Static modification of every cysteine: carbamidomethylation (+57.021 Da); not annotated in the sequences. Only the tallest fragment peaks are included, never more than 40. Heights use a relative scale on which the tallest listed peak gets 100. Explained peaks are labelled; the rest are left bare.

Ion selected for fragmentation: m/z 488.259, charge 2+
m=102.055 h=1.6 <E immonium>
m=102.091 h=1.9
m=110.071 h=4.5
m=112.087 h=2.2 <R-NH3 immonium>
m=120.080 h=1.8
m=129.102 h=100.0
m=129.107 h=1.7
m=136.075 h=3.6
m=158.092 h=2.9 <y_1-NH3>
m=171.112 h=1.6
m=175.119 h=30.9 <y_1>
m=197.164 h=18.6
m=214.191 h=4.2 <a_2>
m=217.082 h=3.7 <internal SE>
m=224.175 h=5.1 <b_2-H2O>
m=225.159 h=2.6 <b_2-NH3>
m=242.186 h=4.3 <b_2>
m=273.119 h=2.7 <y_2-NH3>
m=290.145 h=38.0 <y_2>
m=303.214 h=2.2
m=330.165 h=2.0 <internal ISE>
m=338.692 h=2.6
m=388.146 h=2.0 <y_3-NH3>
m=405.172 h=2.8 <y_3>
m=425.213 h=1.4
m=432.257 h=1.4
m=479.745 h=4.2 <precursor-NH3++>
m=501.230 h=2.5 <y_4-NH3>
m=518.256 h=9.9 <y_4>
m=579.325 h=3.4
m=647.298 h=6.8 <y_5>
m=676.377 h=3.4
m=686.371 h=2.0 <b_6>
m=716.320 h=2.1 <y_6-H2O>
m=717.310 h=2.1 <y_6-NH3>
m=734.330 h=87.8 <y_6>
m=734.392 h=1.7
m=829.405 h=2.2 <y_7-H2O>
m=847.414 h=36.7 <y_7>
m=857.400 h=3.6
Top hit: KISELDDR
Match confidence: medium, 75%
Also possible: KLSELDDR (very low, 20%)
Neutral mass: 974.503 Da

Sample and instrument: Species in the dataset: Homo sapiens and Doryteuthis pealeii. The digest was prepared with trypsin. Instrument: Orbitrap Exploris 480; fragmentation: HCD.